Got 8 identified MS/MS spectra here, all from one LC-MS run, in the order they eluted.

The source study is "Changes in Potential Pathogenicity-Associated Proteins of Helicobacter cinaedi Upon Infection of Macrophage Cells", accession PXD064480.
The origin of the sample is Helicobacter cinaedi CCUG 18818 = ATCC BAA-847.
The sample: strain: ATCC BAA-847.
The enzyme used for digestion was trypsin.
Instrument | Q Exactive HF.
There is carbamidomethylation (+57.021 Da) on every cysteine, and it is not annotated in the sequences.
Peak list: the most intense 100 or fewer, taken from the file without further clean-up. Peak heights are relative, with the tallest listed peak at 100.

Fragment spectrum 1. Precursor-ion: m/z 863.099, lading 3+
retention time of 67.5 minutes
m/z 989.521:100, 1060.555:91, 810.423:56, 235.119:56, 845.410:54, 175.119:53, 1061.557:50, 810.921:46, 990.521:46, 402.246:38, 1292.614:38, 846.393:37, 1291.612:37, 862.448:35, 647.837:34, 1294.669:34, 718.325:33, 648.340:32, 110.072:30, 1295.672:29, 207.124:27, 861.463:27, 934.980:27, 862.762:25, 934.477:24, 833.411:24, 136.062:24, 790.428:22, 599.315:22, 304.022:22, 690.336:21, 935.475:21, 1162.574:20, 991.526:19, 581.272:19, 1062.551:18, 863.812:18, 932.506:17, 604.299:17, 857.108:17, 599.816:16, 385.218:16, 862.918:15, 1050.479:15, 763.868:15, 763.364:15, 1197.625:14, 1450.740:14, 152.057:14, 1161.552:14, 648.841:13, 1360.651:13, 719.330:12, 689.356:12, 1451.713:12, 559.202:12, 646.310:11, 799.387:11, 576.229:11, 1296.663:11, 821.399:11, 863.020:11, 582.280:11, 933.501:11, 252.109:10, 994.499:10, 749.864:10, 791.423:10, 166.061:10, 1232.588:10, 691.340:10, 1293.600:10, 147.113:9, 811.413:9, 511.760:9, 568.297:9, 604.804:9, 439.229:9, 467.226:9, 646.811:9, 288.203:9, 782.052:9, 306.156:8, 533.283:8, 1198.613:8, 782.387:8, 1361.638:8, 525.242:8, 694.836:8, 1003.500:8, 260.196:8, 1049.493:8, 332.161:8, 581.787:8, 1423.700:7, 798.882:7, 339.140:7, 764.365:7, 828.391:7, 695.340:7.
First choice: IESHNHPSFIEPHAGAATGVGGIMR picked at isotope +2
Match confidence: 99%
Elemental formula: C112H173N35O34S | Protein match: Phosphoribosylformylglycinamidine synthase subunit PurL (purL, A0ABN0BDH4)
Assigned peaks:
ion	m/z
y11	989.521
y12	1060.555
int HP	235.119
y1	175.119
y12 13C	1061.557
y11 13C	990.521
b11 13C	1292.614
b11	1291.612
y14^2+	647.837
y14	1294.669
b6	718.325
y14^2+ 13C	648.340
imm H	110.072
y14 13C	1295.672
int HP-CO	207.124
y9	861.463
y19^2+ 13C	934.980
y19^2+	934.477
y8	790.428
y13^2+	599.315
a6	690.336
y19^2+ 13C2	935.475
b10	1162.574
y11 13C2	991.526
b5	581.272
y10	932.506
y13^2+ 13C	599.816
b13^2+ 13C	763.868
b13^2+	763.364
y13	1197.625
y14^2+ 13C2	648.841
b6 13C	719.330
b11^2+	646.310
b14^2+ 13C	799.387
b5 13C	582.280
y10 13C	933.501
int HN	252.109
y20-NH3^2+	994.499
a6 13C	691.340
a4	439.229
b4	467.226
b11^2+ 13C	646.811
y2	306.156
y5	533.283
b9^2+	525.242
b12^2+	694.836
b9	1049.493
int PSF	332.161
b10^2+	581.787
y15	1423.700
b14^2+	798.882
int SHN	339.140
b13^2+ 13C2	764.365
b12^2+ 13C	695.340

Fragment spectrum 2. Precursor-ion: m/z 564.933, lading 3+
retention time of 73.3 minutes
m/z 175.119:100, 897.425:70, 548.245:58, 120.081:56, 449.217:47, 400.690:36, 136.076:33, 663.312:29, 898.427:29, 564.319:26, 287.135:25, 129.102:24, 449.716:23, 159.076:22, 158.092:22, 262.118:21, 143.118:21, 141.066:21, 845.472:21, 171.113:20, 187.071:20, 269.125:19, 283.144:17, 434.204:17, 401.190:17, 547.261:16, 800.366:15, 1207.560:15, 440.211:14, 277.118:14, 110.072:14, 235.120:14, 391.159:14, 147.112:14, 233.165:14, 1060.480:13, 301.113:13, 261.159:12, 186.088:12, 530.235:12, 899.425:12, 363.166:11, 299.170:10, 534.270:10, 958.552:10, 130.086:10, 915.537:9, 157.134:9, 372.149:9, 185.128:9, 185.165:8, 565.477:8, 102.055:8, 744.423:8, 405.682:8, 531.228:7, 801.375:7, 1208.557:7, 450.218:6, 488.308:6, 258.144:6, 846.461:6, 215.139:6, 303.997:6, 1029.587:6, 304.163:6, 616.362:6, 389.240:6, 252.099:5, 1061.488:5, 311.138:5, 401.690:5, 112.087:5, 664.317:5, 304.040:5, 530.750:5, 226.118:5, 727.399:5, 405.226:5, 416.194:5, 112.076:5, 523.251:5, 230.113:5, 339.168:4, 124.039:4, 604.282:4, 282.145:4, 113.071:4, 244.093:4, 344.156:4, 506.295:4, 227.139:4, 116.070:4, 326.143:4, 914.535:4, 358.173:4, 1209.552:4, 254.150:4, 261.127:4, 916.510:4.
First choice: GENAIFYPHEEMVR picked at isotope +1
Match confidence: 99%
Elemental formula: C75H110N20O23S | Protein match: Truncated methyltransferase type 11 (HCBAA847_0818, A0AAI8MMN4)
Assigned peaks:
ion	m/z
y1	175.119
y7	897.425
imm F	120.081
y7^2+	449.217
y6^2+	400.690
imm Y	136.076
y5	663.312
y7 13C	898.427
y7^2+ 13C	449.716
a2	159.076
y1-NH3	158.092
b2	187.071
int FY-CO	283.144
y6^2+ 13C	401.190
y6	800.366
y9	1207.560
y7-H2O^2+	440.211
imm H	110.072
int PH	235.120
int IF-CO	233.165
y8	1060.480
b3	301.113
int IF	261.159
int NA	186.088
y7 13C2	899.425
int NAI	299.170
y4	534.270
int AI-CO	157.134
b4	372.149
int AI	185.128
imm E	102.055
y6 13C	801.375
y9 13C	1208.557
y7^2+ 13C2	450.218
y8 13C	1061.488
int FY	311.138
y6^2+ 13C2	401.690
imm R-NH3	112.087
y5 13C	664.317
y8^2+	530.750
y3	405.226
y9^2+	604.282
int EN	244.093
a4	344.156
y9 13C2	1209.552

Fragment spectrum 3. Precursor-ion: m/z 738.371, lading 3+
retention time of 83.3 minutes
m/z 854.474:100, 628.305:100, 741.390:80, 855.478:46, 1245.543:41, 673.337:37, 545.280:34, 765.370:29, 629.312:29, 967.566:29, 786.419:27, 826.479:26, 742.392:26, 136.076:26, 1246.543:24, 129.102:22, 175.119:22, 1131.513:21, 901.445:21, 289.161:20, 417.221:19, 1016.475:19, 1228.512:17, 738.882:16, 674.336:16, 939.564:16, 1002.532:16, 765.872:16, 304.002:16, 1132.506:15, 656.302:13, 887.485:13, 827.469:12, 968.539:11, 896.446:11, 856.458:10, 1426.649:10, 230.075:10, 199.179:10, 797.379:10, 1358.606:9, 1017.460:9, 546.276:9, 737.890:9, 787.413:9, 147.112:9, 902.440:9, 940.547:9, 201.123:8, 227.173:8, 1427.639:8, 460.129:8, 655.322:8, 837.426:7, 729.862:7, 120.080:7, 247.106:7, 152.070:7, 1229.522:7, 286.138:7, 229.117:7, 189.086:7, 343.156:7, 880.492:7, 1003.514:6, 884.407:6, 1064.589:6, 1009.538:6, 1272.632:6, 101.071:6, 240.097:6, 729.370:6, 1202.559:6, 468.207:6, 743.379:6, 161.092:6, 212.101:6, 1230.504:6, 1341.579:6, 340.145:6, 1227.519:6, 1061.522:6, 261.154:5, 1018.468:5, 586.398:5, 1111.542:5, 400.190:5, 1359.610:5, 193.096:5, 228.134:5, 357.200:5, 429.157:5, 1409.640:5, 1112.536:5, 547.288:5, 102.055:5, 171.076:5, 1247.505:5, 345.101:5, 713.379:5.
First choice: RELNDILINDDDLQQQNR picked at isotope +1
Match confidence: 99%
Elemental formula: C90H150N30O35 | Protein match: SPOR domain-containing protein (HCBAA847_1123, A0AAI8MMC6)
Assigned peaks:
ion	m/z
b7	854.474
b5	628.305
b6	741.390
b7 13C	855.478
y10	1245.543
y5	673.337
y4	545.280
b5 13C	629.312
b8	967.566
y6	786.419
a7	826.479
b6 13C	742.392
y10 13C	1246.543
y1	175.119
y9	1131.513
y7	901.445
y2	289.161
y3	417.221
y8	1016.475
y10-NH3	1228.512
y5 13C	674.336
a8	939.564
y9 13C	1132.506
int ND	230.075
int IL-CO	199.179
y7 13C	902.440
int DI-CO	201.123
int IL	227.173
int NDDD	460.129
y10-NH3 13C	1229.522
int DI	229.117
imm Q	101.071
y3-NH3	400.190
int LN	228.134
b12-NH3	1409.640
imm E	102.055

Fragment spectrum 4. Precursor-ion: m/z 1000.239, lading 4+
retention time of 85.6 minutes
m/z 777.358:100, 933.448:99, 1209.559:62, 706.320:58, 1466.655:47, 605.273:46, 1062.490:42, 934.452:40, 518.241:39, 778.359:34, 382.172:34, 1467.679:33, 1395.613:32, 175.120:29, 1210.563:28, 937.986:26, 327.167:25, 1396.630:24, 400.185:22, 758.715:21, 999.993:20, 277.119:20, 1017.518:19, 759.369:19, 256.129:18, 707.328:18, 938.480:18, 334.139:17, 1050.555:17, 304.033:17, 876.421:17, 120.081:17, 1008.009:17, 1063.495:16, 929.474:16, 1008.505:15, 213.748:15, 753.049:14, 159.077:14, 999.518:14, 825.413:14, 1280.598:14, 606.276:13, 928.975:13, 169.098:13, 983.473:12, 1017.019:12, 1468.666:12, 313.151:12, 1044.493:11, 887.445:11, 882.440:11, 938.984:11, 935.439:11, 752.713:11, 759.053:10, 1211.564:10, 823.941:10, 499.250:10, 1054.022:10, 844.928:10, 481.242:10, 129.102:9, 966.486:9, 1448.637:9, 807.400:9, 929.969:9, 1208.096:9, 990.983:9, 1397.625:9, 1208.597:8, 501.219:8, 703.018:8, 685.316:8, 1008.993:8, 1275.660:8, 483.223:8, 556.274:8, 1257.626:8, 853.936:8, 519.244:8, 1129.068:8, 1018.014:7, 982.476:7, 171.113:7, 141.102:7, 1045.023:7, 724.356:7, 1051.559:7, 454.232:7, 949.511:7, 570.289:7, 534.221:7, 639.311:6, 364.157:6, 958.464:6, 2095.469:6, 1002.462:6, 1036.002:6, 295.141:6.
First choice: SAPAPTQTQTPKPQPTQTATPTNSVAN(deam)AFEGVATSPMDR picked at isotope +1
Match confidence: 85%
Other candidates: anything else [15%]
Elemental formula: C169H270N48O62S
Assigned peaks:
ion	m/z
y7	777.358
y9	933.448
y11	1209.559
y6	706.320
y14	1466.655
y5	605.273
y10	1062.490
y9 13C	934.452
y4	518.241
y7 13C	778.359
y13	1395.613
y1	175.120
y11 13C	1210.563
b4	327.167
int PTNS	400.185
prec^4+	999.993
int FE	277.119
b20^2+ 13C	1017.518
b3	256.129
y6 13C	707.328
int N(deam)AF	334.139
y8	876.421
imm F	120.081
b20-H2O^2+	1008.009
y10 13C	1063.495
b20-H2O^2+ 13C	1008.505
b2	159.077
y12	1280.598
y5 13C	606.276
int AP	169.098
b10	983.473
b20^2+	1017.019
int PTN	313.151
y10-H2O	1044.493
b9	882.440
y11 13C2	1211.564
int PTQTA	499.250
b19^2+	966.486
y14-H2O	1448.637
b24-NH3^2+	1208.096
b24-NH3^2+ 13C	1208.597
y4-NH3	501.219
int PTQTQ	556.274
b25-NH3^2+	1257.626
y4 13C	519.244
b20^2+ 13C2	1018.014
int VA	171.113
int AP-CO	141.102
int PTNSVA	570.289
int PTN-H2O	295.141

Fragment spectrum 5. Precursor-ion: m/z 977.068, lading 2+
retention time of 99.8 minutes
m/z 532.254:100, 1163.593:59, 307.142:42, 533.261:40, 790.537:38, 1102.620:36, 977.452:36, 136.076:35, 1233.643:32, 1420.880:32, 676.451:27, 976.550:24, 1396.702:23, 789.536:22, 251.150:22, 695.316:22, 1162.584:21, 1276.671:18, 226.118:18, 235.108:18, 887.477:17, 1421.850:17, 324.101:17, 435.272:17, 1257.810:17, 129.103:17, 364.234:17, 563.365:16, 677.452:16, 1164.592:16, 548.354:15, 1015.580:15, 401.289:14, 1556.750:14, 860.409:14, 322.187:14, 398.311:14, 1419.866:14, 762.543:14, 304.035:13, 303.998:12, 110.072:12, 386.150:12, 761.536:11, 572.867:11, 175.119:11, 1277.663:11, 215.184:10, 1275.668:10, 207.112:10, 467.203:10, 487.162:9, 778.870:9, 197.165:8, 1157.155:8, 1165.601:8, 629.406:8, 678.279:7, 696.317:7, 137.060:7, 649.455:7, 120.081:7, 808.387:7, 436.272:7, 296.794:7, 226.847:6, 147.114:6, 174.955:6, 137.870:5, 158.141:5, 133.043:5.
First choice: KIALHLLPSGILYPQCK picked at isotope +2
Match confidence: 99%
Elemental formula: C91H151N23O22S | Protein match: Adenylosuccinate synthetase (purA, A0AAI8MQT1)
Assigned peaks:
ion	m/z
y4	532.254
y10 13C	1163.593
y2	307.142
y4 13C	533.261
b7 13C	790.537
imm Y	136.076
b13 13C	1420.880
b6	676.451
b7	789.536
y5	695.316
y10	1162.584
y11 13C	1276.671
int IALH	435.272
y1-H2O	129.103
int LHL	364.234
b5	563.365
b6 13C	677.452
y10 13C2	1164.592
int ALH	322.187
b13	1419.866
a7 13C	762.543
imm H	110.072
int PQC	386.150
a7	761.536
y11	1275.668
y10 13C3	1165.601
y5-NH3	678.279
y5 13C	696.317
y6	808.387
int IALH 13C	436.272
y1	147.114
imm C(cam)	133.043

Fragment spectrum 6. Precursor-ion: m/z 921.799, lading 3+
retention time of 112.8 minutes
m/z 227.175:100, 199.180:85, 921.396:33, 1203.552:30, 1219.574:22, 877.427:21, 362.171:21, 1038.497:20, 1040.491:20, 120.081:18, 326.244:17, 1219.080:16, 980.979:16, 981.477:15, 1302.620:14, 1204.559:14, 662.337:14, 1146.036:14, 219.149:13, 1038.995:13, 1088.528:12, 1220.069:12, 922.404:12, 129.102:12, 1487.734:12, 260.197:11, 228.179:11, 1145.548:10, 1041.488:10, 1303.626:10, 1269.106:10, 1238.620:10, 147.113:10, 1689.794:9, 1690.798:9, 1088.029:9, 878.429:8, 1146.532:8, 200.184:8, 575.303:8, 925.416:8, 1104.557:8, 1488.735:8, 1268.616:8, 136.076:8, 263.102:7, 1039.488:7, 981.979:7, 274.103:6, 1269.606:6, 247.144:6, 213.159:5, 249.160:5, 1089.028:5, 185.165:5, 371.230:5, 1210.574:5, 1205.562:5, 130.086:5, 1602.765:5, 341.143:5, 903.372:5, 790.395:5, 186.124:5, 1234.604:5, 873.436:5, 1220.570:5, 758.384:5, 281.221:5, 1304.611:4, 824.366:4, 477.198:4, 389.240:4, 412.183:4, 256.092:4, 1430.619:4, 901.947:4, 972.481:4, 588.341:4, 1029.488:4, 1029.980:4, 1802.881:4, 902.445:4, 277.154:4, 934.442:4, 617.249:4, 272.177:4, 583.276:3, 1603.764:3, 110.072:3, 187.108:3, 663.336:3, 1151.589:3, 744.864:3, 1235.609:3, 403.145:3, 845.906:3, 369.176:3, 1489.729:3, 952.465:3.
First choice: LLVFDVDGTLSDGKVYYSQSGEEIK picked at isotope +1
Match confidence: 99%
Elemental formula: C124H192N28O43 | Protein match: 3-deoxy-D-manno-octulosonate 8-phosphate phosphatase, YrbI family (HCBAA847_2210, A0AAI8MPC1)
Assigned peaks:
ion	m/z
b2	227.175
a2	199.180
y10	1203.552
y22^2+ 13C	1219.574
y8	877.427
int VFD	362.171
y19^2+	1038.497
y9	1040.491
imm F	120.081
b3	326.244
y22^2+	1219.080
y18^2+	980.979
y18^2+ 13C	981.477
y11	1302.620
y10 13C	1204.559
y6	662.337
int VF-CO	219.149
y19^2+ 13C	1038.995
y20^2+ 13C	1088.528
y22^2+ 13C2	1220.069
y1-H2O	129.102
y13	1487.734
y2	260.197
b2 13C	228.179
y21^2+	1145.548
y9 13C	1041.488
y11 13C	1303.626
y1	147.113
y15	1689.794
y15 13C	1690.798
y20^2+	1088.029
y8 13C	878.429
a2 13C	200.184
y5	575.303
y13 13C	1488.735
y23^2+	1268.616
imm Y	136.076
int FD	263.102
y19^2+ 13C2	1039.488
y18^2+ 13C2	981.979
int DGT	274.103
int VF	247.144
int LV	213.159
y20^2+ 13C2	1089.028
int LV-CO	185.165
y3-H2O	371.230
y10 13C2	1205.562
y1-NH3	130.086
y14	1602.765
y7	790.395
int GK	186.124
y22^2+ 13C3	1220.570
int FDVD	477.198
y3	389.240
int DGT-H2O	256.092
y16^2+	901.947
b5	588.341
y19-H2O^2+	1029.488
y16	1802.881
y16^2+ 13C	902.445
y14 13C	1603.764
y6 13C	663.336
int SGEE	403.145
y13 13C2	1489.729
y17^2+	952.465

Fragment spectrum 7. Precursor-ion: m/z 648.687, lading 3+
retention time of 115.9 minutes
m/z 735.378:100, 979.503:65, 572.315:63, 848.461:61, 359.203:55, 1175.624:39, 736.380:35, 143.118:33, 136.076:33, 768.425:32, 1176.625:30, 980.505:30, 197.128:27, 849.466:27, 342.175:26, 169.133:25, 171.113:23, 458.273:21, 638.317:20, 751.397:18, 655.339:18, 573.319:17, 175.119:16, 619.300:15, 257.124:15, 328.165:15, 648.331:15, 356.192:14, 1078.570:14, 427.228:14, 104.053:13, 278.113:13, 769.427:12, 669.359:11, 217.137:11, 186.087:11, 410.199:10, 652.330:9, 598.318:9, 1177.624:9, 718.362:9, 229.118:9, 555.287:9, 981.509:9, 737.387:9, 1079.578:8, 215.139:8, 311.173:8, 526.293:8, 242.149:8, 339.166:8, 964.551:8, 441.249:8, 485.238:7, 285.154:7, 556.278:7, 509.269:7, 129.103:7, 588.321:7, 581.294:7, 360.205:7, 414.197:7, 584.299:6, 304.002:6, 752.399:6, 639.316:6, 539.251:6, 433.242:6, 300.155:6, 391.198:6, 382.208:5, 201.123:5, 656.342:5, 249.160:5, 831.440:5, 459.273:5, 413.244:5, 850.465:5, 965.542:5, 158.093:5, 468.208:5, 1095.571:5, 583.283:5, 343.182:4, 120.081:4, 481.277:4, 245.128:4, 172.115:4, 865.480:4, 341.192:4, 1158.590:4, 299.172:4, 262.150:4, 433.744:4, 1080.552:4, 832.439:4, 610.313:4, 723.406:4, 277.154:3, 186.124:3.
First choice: AVANAVEIPVMLYNVPSR picked at isotope +1
Match confidence: 99%
Elemental formula: C87H143N23O25S | Protein match: 4-hydroxy-tetrahydrodipicolinate synthase (dapA, A0AAI8MMT4)
Assigned peaks:
ion	m/z
y6	735.378
y8	979.503
y5	572.315
y7	848.461
y3	359.203
y10	1175.624
y6 13C	736.380
a2	143.118
imm Y	136.076
b8	768.425
y10 13C	1176.625
y8 13C	980.505
int PV	197.128
y7 13C	849.466
y3-NH3	342.175
int PV-CO	169.133
b2	171.113
y4	458.273
b7-NH3	638.317
b8-NH3	751.397
b7	655.339
y5 13C	573.319
y1	175.119
int ANA	257.124
b4	356.192
y9	1078.570
b5	427.228
imm M	104.053
int YN	278.113
b8 13C	769.427
int AN	186.087
b5-NH3	410.199
y10 13C2	1177.624
int PVMLYN	718.362
int VE	229.118
y5-NH3	555.287
y8 13C2	981.509
y6 13C2	737.387
y9 13C	1079.578
int NVP	311.173
b6	526.293
b3	242.149
b4-NH3	339.166
b10	964.551
y4-NH3	441.249
int VAN	285.154
b6-NH3	509.269
y10^2+	588.321
y3 13C	360.205
int NAVE	414.197
b8-NH3 13C	752.399
b7-NH3 13C	639.316
int AVE	300.155
int LYN	391.198
int VE-CO	201.123
b7 13C	656.342
int LY-CO	249.160
y7-NH3	831.440
y4 13C	459.273
y7 13C2	850.465
y1-NH3	158.093
y3-NH3 13C	343.182
y2-NH3	245.128
b2 13C	172.115
b9	865.480
y3-H2O	341.192
y10-NH3	1158.590
y2	262.150
y7-NH3 13C	832.439
int LY	277.154

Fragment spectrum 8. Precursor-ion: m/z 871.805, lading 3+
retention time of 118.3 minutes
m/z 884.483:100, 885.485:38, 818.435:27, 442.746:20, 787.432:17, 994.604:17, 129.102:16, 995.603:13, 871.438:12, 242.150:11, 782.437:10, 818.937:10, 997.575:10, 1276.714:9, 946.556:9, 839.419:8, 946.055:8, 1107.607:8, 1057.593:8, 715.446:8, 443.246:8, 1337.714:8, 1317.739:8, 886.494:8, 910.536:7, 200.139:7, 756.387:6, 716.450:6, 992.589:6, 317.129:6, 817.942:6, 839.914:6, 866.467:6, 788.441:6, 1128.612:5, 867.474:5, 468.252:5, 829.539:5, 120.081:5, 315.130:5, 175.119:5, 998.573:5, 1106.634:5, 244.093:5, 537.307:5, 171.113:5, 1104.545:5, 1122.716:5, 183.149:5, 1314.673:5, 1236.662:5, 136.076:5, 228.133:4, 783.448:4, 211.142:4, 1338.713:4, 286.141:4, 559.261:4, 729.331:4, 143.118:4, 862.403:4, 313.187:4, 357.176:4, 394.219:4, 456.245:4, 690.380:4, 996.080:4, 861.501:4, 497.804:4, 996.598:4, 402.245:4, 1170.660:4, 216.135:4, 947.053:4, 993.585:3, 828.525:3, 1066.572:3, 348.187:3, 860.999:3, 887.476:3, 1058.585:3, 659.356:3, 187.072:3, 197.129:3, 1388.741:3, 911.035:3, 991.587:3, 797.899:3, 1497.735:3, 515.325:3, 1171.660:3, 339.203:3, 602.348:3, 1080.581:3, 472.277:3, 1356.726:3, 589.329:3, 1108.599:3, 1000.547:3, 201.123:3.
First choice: SKLSSVLGDLGIADQMLPPTLQGSGK picked at isotope +1
Match confidence: 99%
Elemental formula: C113H194N30O38S | Protein match: Periplasmic protein (HCBAA847_0190, A0AAI8MKM8)
Assigned peaks:
ion	m/z
y9	884.483
y9 13C	885.485
y9^2+	442.746
y8	787.432
y1-H2O	129.102
int GIA	242.150
y10	997.575
b11	1057.593
b7	715.446
y9^2+ 13C	443.246
y9 13C2	886.494
b7 13C	716.450
y9-H2O	866.467
y8 13C	788.441
y11	1128.612
y9-H2O 13C	867.474
int ADQ	315.130
y10 13C	998.573
int PPTLQ	537.307
int LGD	286.141
int GIAD	357.176
y8^2+	394.219
y7	690.380
b12	1170.660
b2	216.135
y4	348.187
b9	887.476
b12 13C	1171.660
b6	602.348
b14	1356.726
y6	589.329
b10	1000.547